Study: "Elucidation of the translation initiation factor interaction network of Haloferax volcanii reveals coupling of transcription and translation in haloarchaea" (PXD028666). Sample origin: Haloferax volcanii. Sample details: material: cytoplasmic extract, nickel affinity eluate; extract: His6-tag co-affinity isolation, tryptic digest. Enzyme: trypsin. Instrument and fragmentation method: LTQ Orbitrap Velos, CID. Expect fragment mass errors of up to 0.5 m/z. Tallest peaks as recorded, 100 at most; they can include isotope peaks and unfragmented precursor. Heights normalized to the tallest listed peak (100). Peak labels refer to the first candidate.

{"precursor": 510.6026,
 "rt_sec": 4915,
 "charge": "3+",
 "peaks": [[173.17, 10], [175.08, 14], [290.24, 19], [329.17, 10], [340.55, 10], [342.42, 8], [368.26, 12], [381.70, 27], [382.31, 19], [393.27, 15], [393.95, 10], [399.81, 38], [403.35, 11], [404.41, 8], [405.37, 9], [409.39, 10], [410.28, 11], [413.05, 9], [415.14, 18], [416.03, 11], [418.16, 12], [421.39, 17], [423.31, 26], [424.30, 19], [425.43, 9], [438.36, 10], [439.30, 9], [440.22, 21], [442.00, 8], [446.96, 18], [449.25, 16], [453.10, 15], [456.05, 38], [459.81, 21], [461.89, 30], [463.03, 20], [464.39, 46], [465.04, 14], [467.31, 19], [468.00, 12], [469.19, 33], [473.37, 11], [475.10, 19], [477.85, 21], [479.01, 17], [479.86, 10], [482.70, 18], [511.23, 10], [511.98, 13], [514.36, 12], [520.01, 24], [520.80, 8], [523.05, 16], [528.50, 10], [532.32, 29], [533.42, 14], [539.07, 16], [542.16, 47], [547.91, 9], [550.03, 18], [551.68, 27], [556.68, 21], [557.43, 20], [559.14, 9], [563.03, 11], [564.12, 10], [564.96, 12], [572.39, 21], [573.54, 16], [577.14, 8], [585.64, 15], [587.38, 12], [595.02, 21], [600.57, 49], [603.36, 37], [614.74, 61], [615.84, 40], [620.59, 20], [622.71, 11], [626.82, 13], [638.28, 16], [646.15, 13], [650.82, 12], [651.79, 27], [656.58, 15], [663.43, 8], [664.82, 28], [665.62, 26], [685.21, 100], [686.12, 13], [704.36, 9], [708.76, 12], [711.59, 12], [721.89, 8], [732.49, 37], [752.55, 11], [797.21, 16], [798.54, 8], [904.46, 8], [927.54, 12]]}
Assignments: y2+ (290.24) | y3+ (403.35) | y4+ (532.32) | y5+ (603.36) | y6+ (732.49) | y7++ (423.31) | y10++ (614.74) | y12++ (721.89) | b5+ (572.39) | b6+ (685.21) | b7+ (798.54) | b7++ (399.81) | b8+ (927.54) | b8++ (464.39) | y1+ or a2+ (175.08) | b6+ M+1 (686.12)
Suggested sequence: SDVNRLLEAELDR
P(correct): 0.99
Runners-up: none found
Precursor mass error: +0.9 ppm | Bond coverage: 9 of 12 | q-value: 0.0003 | Source protein: Methylmalonyl Co-A mutase-associated GTPase MeaB (meaB, A0A558G8S4) | Position in protein: 320-332 | Organism: Haloferax volcanii | Neutral mass: 1528.786 Da | Order taken from the database: D2-V3, N4-R5, D12-R13